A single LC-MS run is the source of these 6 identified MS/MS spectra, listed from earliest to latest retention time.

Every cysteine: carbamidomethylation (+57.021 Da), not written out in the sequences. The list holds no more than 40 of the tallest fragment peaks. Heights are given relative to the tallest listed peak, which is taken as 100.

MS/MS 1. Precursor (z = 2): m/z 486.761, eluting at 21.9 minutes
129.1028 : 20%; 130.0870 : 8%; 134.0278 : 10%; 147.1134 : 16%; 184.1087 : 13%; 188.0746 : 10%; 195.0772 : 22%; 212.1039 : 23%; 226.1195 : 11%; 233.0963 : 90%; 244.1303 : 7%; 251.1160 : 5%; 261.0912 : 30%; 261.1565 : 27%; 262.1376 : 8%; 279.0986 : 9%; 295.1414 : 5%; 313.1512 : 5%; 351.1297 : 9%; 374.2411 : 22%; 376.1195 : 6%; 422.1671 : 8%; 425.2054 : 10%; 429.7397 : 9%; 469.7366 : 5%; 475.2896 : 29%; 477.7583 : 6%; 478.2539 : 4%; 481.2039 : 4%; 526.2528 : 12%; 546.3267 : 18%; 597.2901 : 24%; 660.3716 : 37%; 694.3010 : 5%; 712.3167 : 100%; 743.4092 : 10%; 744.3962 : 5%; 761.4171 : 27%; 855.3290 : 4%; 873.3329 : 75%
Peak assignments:
y1-H2O: 129.1028
y1-NH3: 130.0870
y1: 147.1134
a2: 184.1087
b2-NH3: 195.0772
b2: 212.1039
y2-NH3: 244.1303
y2: 261.1565
b3-H2O: 295.1414
b3: 313.1512
y3: 374.2411
y8^2+: 429.7397
y4: 475.2896
precursor-H2O^2+: 477.7583
b5-NH3: 481.2039
y5: 546.3267
y6: 660.3716
y7-H2O: 743.4092
y7-NH3: 744.3962
y7: 761.4171
Candidate sequences:
  NPTNATLNK: confident, 99%

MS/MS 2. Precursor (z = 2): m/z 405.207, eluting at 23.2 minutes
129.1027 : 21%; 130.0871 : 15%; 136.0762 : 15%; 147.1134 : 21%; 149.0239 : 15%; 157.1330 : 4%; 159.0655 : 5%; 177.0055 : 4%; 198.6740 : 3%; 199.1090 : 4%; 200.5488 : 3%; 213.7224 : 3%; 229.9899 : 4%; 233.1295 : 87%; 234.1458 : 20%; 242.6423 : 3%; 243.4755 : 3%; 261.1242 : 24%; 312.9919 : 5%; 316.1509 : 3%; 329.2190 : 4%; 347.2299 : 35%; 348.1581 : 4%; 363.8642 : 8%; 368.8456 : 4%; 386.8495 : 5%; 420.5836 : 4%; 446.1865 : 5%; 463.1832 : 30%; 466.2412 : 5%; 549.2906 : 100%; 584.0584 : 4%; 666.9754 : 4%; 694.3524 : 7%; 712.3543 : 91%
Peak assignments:
y1-H2O: 129.1027
y1-NH3: 130.0871
imm(Y): 136.0762
y1: 147.1134
a2: 233.1295
y2: 234.1458
b2: 261.1242
SDL internal: 316.1509
y3-H2O: 329.2190
y3: 347.2299
b3: 348.1581
b4: 463.1832
y5: 549.2906
y6: 712.3543
Candidate sequences:
  PYSDLSK: confident, 99%

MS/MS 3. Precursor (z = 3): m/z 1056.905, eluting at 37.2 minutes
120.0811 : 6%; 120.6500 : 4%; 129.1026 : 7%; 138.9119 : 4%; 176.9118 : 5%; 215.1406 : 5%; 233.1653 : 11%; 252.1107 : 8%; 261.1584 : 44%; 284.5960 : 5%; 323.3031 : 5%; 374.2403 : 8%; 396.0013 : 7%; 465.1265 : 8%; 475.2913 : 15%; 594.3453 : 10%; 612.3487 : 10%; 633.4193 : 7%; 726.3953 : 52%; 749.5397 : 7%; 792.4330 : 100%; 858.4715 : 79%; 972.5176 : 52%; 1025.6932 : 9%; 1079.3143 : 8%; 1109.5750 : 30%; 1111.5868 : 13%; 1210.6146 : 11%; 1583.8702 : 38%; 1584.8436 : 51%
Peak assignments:
imm(F): 120.0811
y1-H2O: 129.1026
IT internal: 215.1406
HN internal: 252.1107
y2: 261.1584
y3: 374.2403
y4: 475.2913
b7: 792.4330
y8: 858.4715
y9: 972.5176
y10: 1109.5750
y11: 1210.6146
y14: 1583.8702
precursor^2+: 1584.8436
Candidate sequences:
  [+43.0058]-RPAPVEVTYKNMRFLITHNPTNATLNK: fairly confident, 90%

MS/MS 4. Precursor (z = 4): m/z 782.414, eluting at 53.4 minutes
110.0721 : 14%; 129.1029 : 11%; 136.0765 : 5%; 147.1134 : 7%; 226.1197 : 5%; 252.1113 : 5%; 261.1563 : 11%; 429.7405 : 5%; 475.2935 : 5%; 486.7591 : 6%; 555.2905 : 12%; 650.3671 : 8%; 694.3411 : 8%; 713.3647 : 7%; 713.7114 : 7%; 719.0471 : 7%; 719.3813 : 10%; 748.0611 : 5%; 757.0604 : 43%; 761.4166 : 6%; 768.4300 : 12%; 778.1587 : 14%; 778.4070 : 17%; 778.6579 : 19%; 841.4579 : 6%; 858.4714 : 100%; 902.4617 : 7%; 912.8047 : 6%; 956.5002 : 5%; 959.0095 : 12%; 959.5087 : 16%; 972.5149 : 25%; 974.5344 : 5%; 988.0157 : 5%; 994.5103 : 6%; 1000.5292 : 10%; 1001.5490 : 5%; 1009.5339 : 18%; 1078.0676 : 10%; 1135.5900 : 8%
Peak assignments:
imm(H): 110.0721
y1-H2O: 129.1029
imm(Y): 136.0765
y1: 147.1134
HN internal: 252.1113
y2: 261.1563
y8^2+: 429.7405
y4: 475.2935
y9^2+: 486.7591
y10^2+: 555.2905
b6: 650.3671
b12^2+: 694.3411
b18^3+: 719.0471
b18^3+ isotope: 719.3813
b19^3+: 757.0604
y7: 761.4166
precursor-NH3^4+: 778.1587
precursor-NH3^4+ isotope: 778.4070
precursor-NH3^4+ 2nd isotope: 778.6579
y8: 858.4714
b15^2+: 902.4617
b16^2+: 959.0095
b16^2+ isotope: 959.5087
y9: 972.5149
b17-H2O^2+: 1000.5292
b17^2+: 1009.5339
b18^2+: 1078.0676
Candidate sequences:
  RPAPVEISYENMRFLITHNPTNATLNK: fairly confident, 90%

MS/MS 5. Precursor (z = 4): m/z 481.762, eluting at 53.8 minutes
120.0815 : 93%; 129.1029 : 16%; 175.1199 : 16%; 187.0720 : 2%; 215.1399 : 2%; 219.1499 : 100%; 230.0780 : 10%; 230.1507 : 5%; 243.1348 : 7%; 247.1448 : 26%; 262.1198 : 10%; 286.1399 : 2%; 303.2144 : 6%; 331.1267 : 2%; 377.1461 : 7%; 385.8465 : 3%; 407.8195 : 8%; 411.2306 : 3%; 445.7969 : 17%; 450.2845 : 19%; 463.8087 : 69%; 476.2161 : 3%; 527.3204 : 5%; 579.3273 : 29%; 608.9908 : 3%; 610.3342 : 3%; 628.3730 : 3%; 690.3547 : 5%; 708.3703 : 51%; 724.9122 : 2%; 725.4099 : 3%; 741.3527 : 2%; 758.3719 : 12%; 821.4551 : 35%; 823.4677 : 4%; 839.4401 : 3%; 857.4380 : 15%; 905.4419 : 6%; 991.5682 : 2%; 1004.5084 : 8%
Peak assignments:
imm(F): 120.0815
y1: 175.1199
DA internal: 187.0720
LE-CO internal: 215.1399
a2: 219.1499
ND internal: 230.0780
TK internal: 230.1507
LE internal: 243.1348
b2: 247.1448
FN internal: 262.1198
DAV internal: 286.1399
y2: 303.2144
NDT internal: 331.1267
FND internal: 377.1461
y6^2+: 411.2306
y3: 450.2845
b4: 476.2161
y4: 579.3273
y15^3+: 608.9908
y10^2+: 610.3342
y5-H2O: 690.3547
y5: 708.3703
y12^2+: 724.9122
y12^2+ isotope: 725.4099
y6: 821.4551
y14^2+: 839.4401
y8: 991.5682
b9: 1004.5084
Candidate sequences:
  VFNDTKLDAVLEEFKR: confident, 99%

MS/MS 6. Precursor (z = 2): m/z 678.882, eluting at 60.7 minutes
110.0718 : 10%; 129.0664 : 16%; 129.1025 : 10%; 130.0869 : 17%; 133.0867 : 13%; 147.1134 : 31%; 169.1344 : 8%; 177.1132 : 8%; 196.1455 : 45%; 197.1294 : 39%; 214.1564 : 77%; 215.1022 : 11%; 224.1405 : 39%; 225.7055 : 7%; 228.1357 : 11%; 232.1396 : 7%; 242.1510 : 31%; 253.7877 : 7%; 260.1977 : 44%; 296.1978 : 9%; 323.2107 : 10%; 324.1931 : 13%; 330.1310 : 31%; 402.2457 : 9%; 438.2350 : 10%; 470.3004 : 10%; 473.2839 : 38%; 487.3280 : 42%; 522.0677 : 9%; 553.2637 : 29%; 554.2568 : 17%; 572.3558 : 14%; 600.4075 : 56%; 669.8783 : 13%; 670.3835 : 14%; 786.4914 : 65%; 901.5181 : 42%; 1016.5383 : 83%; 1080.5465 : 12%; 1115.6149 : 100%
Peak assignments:
y1-H2O: 129.1025
y1-NH3: 130.0869
y1: 147.1134
a2: 214.1564
VD internal: 215.1022
b2-H2O: 224.1405
LN internal: 228.1357
b2: 242.1510
y2: 260.1977
b3-H2O: 323.2107
b3-NH3: 324.1931
VDD internal: 330.1310
b4-H2O: 438.2350
y4-NH3: 470.3004
y4: 487.3280
b5-H2O: 553.2637
y5: 600.4075
precursor-H2O^2+: 669.8783
precursor-H2O^2+ isotope: 670.3835
y6: 786.4914
y7: 901.5181
y8: 1016.5383
b9-NH3: 1080.5465
y9: 1115.6149
Candidate sequences:
  QIVDDWLNLLK: confident, 99%

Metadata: The sample was taken from Homo sapiens. Precursor fragmentation: HCD.